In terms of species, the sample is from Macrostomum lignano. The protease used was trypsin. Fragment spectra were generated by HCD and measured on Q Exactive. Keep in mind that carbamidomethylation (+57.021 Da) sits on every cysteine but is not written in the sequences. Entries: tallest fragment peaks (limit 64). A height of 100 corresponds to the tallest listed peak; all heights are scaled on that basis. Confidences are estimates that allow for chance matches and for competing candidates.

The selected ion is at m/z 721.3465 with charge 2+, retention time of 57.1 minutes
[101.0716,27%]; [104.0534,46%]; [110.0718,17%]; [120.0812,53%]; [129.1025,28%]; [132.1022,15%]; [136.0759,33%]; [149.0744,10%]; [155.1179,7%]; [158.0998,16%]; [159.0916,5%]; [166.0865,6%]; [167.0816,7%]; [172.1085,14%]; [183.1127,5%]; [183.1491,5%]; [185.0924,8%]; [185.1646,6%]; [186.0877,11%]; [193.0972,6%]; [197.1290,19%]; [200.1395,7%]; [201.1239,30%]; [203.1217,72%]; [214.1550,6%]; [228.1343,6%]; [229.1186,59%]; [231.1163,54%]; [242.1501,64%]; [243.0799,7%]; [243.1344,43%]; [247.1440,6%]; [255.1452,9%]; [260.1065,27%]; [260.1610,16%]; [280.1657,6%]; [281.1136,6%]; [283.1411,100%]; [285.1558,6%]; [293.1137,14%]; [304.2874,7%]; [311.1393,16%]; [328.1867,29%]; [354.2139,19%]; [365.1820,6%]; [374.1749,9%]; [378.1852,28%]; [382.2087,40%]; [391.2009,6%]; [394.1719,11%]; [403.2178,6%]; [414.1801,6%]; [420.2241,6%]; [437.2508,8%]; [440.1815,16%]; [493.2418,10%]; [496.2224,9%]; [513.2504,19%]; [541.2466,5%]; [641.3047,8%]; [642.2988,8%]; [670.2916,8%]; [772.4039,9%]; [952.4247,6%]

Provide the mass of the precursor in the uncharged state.
1440.678 Da = 2 × (m/z − 1.00728).

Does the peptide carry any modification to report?
No, none.

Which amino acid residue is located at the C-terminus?
Leucine or isoleucine (L/I)

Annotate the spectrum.
132.1022 is y1 +L, 260.1610 is y2 +Q, 391.2009 is y3 +M, 772.4039 is y7, 231.1163 is b2 +MV, 378.1852 is b3 +F, 541.2466 is b4 +Y, 670.2916 is b5 +E, 952.4247 is b8 +PGQ, 242.1501 is y2-H2O, 243.1344 is y2-NH3, 374.1749 is y3-NH3, 203.1217 is a2, 513.2504 is a4, 642.2988 is a5, 283.1411 is internal-PGQ, 285.1558 is internal-GQV, 382.2087 is internal-PGQV, 440.1815 is internal-FYE, 641.3047 is internal-PGQVMQ, 101.0716 is imm(Q), 104.0534 is imm(M), 120.0812 is imm(F), 136.0759 is imm(Y)

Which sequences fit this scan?
MVFYEPGQVMQL
Confidence: near certain, 99%